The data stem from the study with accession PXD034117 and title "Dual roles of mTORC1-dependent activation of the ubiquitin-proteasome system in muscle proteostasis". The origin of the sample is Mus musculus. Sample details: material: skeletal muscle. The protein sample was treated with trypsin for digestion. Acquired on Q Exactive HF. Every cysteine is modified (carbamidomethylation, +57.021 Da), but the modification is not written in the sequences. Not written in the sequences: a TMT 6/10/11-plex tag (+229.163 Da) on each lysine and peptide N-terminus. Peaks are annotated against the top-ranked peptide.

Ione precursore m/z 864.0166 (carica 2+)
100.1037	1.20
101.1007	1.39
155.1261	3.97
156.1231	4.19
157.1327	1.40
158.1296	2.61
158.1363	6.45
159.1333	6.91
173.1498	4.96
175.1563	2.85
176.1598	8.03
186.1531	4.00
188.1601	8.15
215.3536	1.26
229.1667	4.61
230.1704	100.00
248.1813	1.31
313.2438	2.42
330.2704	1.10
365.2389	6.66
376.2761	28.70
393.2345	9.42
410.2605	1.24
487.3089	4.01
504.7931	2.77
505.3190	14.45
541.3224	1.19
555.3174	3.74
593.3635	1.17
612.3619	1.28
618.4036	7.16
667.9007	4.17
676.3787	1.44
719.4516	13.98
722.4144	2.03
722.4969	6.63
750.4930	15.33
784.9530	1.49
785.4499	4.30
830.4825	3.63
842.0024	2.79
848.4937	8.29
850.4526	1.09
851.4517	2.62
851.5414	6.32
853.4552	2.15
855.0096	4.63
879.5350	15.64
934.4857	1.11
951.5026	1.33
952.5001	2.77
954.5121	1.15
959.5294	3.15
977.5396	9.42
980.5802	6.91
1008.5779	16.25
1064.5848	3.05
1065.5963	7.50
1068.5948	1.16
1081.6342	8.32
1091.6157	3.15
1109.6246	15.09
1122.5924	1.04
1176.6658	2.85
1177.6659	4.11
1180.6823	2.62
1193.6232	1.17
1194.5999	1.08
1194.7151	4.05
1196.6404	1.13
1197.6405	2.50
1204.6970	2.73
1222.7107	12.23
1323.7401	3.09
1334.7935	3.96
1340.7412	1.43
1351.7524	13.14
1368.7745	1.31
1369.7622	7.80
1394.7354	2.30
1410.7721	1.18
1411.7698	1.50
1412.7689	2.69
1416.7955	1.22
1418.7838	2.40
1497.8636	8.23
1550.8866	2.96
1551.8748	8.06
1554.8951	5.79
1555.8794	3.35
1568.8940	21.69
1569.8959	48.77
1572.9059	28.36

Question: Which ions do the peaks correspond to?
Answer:
y1	376.2761
y2	505.3190
y3	618.4036
y4	719.4516
y5	848.4937
y6	977.5396
y7	1334.7935
y7(2+)	667.9007
b1	393.2345
b2	750.4930
b3	879.5350
b4	1008.5779
b4(2+)	504.7931
b5	1109.6246
b5(2+)	555.3174
b6	1222.7107
b7	1351.7524
b7(2+)	676.3787
y2-H2O	487.3089
y5-H2O	830.4825
y6-H2O	959.5294
b5-H2O	1091.6157
b6-H2O	1204.6970
a1	365.2389
a2	722.4969
a3	851.5414
a4	980.5802
a5	1081.6342
a6	1194.7151
precursor-H2O(2+)	855.0096
intact tag	230.1704

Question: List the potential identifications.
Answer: YKEETIEK (prob. 99%)

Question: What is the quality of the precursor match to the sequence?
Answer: Calc. m/z 864.0133, error +3.8 ppm.

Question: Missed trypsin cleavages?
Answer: Yes, 1; the enzyme did not cut after K2.